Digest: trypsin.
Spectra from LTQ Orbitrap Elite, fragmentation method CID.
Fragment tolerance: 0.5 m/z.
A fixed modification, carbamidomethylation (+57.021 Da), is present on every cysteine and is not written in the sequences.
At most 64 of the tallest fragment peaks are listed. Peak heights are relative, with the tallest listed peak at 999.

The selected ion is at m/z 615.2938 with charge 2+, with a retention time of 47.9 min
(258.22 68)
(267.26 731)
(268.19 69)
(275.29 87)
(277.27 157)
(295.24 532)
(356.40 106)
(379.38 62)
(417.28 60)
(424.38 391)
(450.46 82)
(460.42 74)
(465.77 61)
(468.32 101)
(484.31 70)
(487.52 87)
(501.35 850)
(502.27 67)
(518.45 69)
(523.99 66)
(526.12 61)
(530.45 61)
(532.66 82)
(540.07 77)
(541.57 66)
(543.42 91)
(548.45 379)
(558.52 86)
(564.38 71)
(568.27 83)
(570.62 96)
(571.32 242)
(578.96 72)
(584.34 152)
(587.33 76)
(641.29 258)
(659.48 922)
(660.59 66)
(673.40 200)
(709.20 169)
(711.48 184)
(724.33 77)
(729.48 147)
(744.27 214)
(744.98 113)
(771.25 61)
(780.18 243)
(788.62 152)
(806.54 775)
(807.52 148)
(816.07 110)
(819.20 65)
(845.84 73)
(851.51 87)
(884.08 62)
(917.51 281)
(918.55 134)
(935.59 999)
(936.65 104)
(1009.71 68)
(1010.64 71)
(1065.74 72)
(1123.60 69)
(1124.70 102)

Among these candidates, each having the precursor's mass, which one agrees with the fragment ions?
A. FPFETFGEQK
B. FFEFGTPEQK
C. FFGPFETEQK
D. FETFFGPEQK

Answer: B

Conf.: almost certain, 99%
Fragment annotation:
ion	m/z
y2+	275.29
y4+	501.35
y6+	659.48
y7+	806.54
y8+	935.59
y8++	468.32
b2+	295.24
b3+	424.38
b4+	571.32
b6+	729.48
y2-NH3+	258.22
y4-NH3+	484.31
y7-H2O+	788.62
y8-H2O+	917.51
b2-H2O+	277.27
b6-H2O+	711.48
a2+	267.26
a4+	543.42
y4+ isotope	502.27
y6+ isotope	660.59
y7+ isotope	807.52
y8+ isotope	936.65